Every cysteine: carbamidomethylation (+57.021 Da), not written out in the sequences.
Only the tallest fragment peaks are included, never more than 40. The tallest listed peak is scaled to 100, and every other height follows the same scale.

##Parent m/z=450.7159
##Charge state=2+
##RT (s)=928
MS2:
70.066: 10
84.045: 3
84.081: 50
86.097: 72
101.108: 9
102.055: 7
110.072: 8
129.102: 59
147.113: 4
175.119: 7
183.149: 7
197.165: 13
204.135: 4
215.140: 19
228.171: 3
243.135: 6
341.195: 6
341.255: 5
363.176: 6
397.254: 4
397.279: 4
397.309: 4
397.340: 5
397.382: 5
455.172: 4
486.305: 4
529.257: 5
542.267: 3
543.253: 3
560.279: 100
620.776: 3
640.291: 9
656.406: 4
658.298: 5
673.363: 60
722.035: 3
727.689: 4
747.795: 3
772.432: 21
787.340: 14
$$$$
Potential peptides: {"LEEMGHGK": "99%"}
Calculated mass: 899.4171 Da
Matched intensity: 50%
Backbone bonds with an ion: 6 of 7
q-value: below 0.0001
From protein: Glutathione hydrolase proenzyme (ggt, A0A0B7GPJ9)
Location: 551-558
Observed mass: 899.417 Da
Fragment assignments:
  84.045 E-H2O immonium
  84.081 K-NH3 immonium
  86.097 L/I immonium
  101.108 K immonium
  102.055 E immonium
  110.072 H immonium
  129.102 y1-H2O
  147.113 y1
  204.135 y2
  215.140 a2
  243.135 b2
  341.195 y3
  455.172 EMGH internal
  529.257 y5
  640.291 y6-H2O
  658.298 y6
  787.340 y7

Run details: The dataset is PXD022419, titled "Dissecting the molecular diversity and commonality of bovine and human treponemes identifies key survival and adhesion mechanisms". Conditions of this sample: organism: Treponema phagedenis; material: cell pellet. Proteins were cut into peptides with trypsin. Tandem mass spectra were obtained on Q Exactive.